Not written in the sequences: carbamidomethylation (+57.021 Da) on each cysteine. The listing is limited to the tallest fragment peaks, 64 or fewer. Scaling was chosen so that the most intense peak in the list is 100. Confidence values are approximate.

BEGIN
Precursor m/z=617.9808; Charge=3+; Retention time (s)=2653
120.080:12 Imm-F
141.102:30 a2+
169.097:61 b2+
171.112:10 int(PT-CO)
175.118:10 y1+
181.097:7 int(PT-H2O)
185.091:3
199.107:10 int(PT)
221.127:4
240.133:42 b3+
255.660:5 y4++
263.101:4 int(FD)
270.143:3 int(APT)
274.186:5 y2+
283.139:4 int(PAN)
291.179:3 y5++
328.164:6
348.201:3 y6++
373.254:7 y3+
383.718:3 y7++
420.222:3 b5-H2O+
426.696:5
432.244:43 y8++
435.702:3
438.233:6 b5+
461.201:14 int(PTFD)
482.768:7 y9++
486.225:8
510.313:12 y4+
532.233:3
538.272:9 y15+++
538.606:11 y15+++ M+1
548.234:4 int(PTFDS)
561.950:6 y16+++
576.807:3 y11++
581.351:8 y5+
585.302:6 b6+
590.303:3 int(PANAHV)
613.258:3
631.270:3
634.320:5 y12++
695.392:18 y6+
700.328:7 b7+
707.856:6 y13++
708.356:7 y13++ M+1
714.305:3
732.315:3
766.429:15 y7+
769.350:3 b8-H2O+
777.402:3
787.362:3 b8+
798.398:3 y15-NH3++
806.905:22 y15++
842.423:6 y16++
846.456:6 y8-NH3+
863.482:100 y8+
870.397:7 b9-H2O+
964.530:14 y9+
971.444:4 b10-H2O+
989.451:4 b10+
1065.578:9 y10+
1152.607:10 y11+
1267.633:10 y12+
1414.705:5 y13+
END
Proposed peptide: PAAPTFDSTTPANAHVVR
Confidence: 99%
Modified residues: none | Chemical formula: C81H126N24O26 | Precursor mass error: -3.7 ppm | Cleavages seen: 15 of 17 | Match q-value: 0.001 | Species: Nitrososphaera viennensis | Observed mass: 1850.921 Da

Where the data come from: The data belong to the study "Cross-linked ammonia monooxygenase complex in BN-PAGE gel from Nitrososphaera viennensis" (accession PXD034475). Source organism: Nitrososphaera viennensis EN76. Experimental condition: strain: EN76; material: membrane protein complex (ammonia monooxygenase band); treatment: DSSO cross-linking; medium: freshwater medium with ammonium chloride and pyruvate, continuous culture; extract: DDM membrane extract, BN-PAGE band 7. Enzyme: trypsin. Instrument: Q Exactive HF (fragmentation by HCD).